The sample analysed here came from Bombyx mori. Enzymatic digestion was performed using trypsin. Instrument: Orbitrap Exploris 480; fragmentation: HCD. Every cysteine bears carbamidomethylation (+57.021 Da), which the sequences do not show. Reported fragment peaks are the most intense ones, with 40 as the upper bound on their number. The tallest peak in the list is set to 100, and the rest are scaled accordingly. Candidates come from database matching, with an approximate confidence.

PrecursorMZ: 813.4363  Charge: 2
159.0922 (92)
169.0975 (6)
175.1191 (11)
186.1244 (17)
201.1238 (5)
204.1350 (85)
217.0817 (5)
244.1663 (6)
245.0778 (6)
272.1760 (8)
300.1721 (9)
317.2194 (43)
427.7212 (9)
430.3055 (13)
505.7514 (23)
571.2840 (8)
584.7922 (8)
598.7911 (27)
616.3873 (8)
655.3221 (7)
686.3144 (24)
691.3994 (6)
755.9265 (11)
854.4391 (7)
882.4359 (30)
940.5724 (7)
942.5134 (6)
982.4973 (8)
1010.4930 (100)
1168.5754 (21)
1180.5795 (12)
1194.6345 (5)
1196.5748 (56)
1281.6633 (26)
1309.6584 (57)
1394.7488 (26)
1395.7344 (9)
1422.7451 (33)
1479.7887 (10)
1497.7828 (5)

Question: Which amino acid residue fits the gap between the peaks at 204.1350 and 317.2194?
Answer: Here the gap is 113.0844, a match for leucine or isoleucine (L/I) with its residue mass of 113.0841.

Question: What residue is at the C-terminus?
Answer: It is lysine (K).

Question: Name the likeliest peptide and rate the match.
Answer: {"DEGLRDPVQWLIGK": 0.99}

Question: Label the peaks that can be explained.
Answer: 1010.4930 b9 | 159.0922 imm. W | 204.1350 y2 | 1309.6584 b11 | 1196.5748 b10 | 317.2194 y3 | 1422.7451 b12 | 882.4359 b8 | 598.7911 b10^2+ | 1281.6633 a11 | 1394.7488 a12 | 686.3144 b6 | 505.7514 b9^2+ | 1168.5754 a10 | 186.1244 y2-H2O | 430.3055 y4 | 755.9265 y13^2+ | 300.1721 int. WL | 571.2840 b5 | 982.4973 a9 | 616.3873 y5 | 272.1760 int. WL-CO | 940.5724 y8 | 854.4391 a8 | 691.3994 y12^2+ | 245.0778 b2 | 217.0817 a2